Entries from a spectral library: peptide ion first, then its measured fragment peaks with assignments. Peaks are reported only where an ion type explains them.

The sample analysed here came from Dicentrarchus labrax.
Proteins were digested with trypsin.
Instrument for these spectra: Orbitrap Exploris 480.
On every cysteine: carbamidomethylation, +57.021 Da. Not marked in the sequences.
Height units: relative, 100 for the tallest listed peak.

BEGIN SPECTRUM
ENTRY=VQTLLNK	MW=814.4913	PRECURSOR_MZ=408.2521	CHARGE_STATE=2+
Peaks
(129.102,100) "y1-H2O+" / (130.086,38) "y1-NH3+"
(147.113,97) "y1+" / (200.139,8) "a2+"
(211.107,21) "b2-NH3+" / (228.134,36) "b2+"
(243.144,6) "y2-H2O+" / (244.129,16) "y2-NH3+"
(244.163,3) "y4++" / (261.156,65) "y2+"
(328.224,5) "internal TLL" / (329.181,5) "b3+"
(349.713,16) "y6-H2O++" / (357.210,4) "y3-NH3+"
(374.239,28) "y3+" / (442.261,4) "b4+"
(487.326,12) "y4+" / (588.371,65) "y5+"
(698.421,10) "y6-H2O+" / (699.405,34) "y6-NH3+"
(716.432,23) "y6+"
END SPECTRUM
Posterior probability: 0.99

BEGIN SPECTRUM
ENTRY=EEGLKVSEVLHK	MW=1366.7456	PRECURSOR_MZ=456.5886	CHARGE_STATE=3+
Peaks
(129.102,100) "y1-H2O+" / (130.086,18) "y1-NH3+"
(147.113,41) "y1+" / (231.097,12) "a2+"
(241.081,12) "b2-H2O+" / (266.161,10) "y2-H2O+"
(279.150,24) "b5++" / (284.171,19) "y2+"
(397.256,14) "y3+" / (411.181,9) "b4-H2O+"
(450.586,6) "parent-H2O+++" / (461.276,6) "y8-H2O++"
(470.285,7) "y8++" / (496.329,11) "y4+"
(539.284,6) "b5-H2O+" / (555.341,11) "y10++"
(557.293,30) "b5+" / (611.338,7) "b11++"
(625.365,6) "y5+" / (638.360,9) "b6-H2O+"
(694.378,5) "y6-H2O+" / (712.403,21) "y6+"
(793.454,5) "y7-H2O+" / (811.471,15) "y7+"
END SPECTRUM
Posterior probability: 0.99